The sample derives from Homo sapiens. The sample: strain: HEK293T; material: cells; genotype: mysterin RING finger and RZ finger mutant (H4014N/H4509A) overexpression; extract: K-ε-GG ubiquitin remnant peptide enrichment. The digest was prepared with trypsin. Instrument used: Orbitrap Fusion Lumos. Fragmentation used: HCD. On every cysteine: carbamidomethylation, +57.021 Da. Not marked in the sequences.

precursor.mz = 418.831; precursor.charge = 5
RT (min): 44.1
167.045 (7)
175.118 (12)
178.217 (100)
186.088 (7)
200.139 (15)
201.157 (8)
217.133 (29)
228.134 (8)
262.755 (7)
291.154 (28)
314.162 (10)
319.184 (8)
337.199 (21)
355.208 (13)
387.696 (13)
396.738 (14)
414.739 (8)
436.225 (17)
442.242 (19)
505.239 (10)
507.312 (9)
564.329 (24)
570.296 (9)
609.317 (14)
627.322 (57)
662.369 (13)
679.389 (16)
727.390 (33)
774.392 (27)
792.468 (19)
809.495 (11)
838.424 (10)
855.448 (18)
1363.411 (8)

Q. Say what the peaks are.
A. 355.208 -> y3+ +HAK, 442.242 -> y4+ +S, 570.296 -> y6+ +GA, 627.322 -> y7+ +G, 314.162 -> y7++, 774.392 -> y8+ +F, 387.696 -> y8++, 436.225 -> y9++ +P, 291.154 -> y9+++, 200.139 -> b2+ +KA, 337.199 -> b3+ +H, 507.312 -> b5+ +LG, 679.389 -> b7+ +TA, 792.468 -> b8+ +L, 396.738 -> b8++, 609.317 -> y7-H2O+, 319.184 -> b3-H2O+, 217.133 -> b4-NH3++, 662.369 -> b7-NH3+, 186.088 -> internal-AN

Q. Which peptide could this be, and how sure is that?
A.
1. KAHLGTALK(gg)ANPFGGASHAK (confidence 0.99)

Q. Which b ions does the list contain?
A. b2, b3, b5, b7 and b8.

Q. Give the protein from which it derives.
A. Small ribosomal subunit protein uS12 (RPS23, P62266), residues 29 to 48.